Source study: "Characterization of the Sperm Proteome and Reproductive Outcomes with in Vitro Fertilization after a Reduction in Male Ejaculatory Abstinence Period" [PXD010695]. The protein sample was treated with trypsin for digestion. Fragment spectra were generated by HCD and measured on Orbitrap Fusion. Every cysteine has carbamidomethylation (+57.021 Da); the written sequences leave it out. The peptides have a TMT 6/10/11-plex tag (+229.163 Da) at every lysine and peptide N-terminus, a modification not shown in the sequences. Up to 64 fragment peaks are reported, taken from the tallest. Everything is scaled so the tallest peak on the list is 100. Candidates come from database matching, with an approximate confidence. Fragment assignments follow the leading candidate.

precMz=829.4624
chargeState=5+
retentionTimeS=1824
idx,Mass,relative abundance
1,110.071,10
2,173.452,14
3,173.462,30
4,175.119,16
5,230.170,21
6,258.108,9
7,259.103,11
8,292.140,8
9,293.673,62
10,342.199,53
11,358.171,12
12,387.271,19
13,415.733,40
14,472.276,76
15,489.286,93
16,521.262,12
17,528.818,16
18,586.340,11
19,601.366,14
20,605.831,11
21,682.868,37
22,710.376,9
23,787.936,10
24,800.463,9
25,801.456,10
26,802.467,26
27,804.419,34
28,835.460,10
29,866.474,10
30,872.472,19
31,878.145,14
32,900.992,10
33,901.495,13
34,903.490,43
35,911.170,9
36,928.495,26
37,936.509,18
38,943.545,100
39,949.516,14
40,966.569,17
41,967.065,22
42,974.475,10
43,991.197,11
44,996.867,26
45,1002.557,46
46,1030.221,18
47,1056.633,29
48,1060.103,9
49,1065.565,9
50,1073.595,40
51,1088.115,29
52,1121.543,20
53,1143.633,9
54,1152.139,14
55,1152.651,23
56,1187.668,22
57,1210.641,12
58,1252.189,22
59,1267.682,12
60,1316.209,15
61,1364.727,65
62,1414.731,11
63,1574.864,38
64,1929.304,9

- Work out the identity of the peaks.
  175.119 → y1
387.271 → y3
804.419 → y7
903.490 → y8
1002.557 → y9
1073.595 → y10
605.831 → y11(2+)
1267.682 → y12
1364.727 → y13
682.868 → y13(2+)
1574.864 → y15
787.936 → y15(2+)
966.569 → y16(2+)
1088.115 → y18(2+)
1152.139 → y19(2+)
1187.668 → y20(2+)
1252.189 → y21(2+)
1316.209 → y22(2+)
996.867 → y26(3+)
489.286 → b3
586.340 → b4
943.545 → b7
1056.633 → b8
1143.633 → y19-NH3(2+)
258.108 → internal QE
259.103 → internal GSN
292.140 → internal PGH
358.171 → internal VGSN
601.366 → internal GWK
110.071 → imm. H
230.170 → whole tag
967.065 → y16(2+) 13C
1152.651 → y19(2+) 13C

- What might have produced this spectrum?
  {"TSAPPFILVGSNVQEAQGWKPLPGHAVVSQSDVLR": 0.99}

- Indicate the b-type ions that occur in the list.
  b3, b4, b7 and b8.

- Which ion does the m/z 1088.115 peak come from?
  m/z 1088.115 is identified as y18(2+), representing the last 18 residues (GWKPLPGHAVVSQSDVLR), charge 2+.